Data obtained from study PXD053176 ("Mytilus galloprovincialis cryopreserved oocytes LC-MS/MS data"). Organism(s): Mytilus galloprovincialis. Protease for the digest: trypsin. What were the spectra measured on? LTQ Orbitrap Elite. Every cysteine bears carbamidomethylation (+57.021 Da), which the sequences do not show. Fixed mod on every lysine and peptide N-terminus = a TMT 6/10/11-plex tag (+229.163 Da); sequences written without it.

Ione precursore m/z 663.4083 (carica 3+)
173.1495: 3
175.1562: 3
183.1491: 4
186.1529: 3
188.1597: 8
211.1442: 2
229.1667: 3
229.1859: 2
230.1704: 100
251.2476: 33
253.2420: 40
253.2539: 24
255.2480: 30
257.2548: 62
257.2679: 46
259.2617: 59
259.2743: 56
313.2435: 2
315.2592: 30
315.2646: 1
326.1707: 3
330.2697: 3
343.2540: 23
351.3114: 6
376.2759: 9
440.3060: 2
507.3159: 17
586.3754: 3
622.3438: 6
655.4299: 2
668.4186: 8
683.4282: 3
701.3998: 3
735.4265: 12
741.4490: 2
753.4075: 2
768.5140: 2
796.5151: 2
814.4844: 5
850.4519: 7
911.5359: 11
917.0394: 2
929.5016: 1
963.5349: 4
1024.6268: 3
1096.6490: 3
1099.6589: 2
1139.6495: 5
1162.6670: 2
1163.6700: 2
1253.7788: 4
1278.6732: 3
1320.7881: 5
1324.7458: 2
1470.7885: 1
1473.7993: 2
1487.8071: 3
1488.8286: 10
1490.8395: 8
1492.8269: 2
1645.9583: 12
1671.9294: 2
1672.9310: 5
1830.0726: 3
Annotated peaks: {"376.2759": "y_1", "507.3159": "y_2", "622.3438": "y_3", "735.4265": "y_4", "850.4519": "y_5", "963.5349": "y_6", "1320.7881": "y_7", "1645.9583": "y_10", "343.2540": "b_1", "440.3060": "b_2", "668.4186": "b_4", "1253.7788": "b_7", "741.4490": "b_9++", "814.4844": "y_10-H2O++", "315.2592": "a_1", "230.1704": "tag ion"}
Ranked matches:
1. LPIDKLDIDMK: 99%
Formula: C82[13C]12H161N16[15N]3O24S
Mass error: +1.7 ppm
Share of listed intensity explained: 34%
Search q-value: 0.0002
Precursor neutral mass: 1987.203 Da